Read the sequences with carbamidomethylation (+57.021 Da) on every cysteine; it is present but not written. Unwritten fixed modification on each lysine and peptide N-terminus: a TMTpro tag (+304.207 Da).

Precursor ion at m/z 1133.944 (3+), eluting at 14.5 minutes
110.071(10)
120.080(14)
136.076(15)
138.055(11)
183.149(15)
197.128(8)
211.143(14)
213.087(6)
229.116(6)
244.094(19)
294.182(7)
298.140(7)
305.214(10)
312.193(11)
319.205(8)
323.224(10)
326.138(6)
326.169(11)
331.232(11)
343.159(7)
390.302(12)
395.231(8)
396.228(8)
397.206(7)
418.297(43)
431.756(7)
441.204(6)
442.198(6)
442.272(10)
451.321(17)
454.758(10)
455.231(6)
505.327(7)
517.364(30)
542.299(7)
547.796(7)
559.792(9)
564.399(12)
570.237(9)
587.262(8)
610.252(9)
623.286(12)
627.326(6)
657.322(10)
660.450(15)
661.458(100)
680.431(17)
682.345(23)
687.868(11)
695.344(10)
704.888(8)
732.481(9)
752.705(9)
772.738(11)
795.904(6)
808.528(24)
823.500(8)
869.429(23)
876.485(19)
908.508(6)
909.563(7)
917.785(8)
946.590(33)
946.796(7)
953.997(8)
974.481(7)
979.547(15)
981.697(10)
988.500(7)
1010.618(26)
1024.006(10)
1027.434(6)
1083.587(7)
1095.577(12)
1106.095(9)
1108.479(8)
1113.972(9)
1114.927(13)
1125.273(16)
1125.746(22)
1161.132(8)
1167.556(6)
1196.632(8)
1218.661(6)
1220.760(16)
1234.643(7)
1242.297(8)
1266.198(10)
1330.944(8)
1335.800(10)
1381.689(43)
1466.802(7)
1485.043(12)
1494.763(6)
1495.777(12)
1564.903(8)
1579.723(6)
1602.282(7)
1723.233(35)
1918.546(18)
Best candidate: IVYNNADGTEINEVEVDPITTFPLK
Chance of being right: 99%
Other contenders: -
Mods: only the fixed ones; Bonds covered: 15 of 24; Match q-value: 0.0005; Source protein: Collagen alpha-1(XIV) chain (COL14A1, Q05707); Position in protein: 567-591; Taxon: Homo sapiens; Neutral mass: 3398.810 Da; Order not fixed by the main ion series: D7-E10, N12-V16, P18-I19
Peaks accounted for: imm(F) 120.080, imm(Y) 136.076, internal ADG 244.094, internal PIT-H2O 294.182, intact tag 305.214, internal PIT 312.193, internal DPI 326.169, y3++ 331.232, internal NEV 343.159, a1+ 390.302, b1+ 418.297, y1+ 451.321, b2+ 517.364, y2+ 564.399, y3+ 661.458, b3+ 680.431, y4+ 808.528, b5+ 908.508, y5+ 909.563, b6+ 979.547, y6+ 1010.618, y8+ 1220.760, b9-H2O+ 1234.643, y9+ 1335.800, b10+ 1381.689, b11+ 1494.763

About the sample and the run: Origin (species): Homo sapiens. The sample: run type: fraction series; material: spinal cord tissue; extract: high-pH reversed-phase peptide fraction; fraction: 86. The sample was digested using trypsin. Acquisition: HCD on Orbitrap Astral.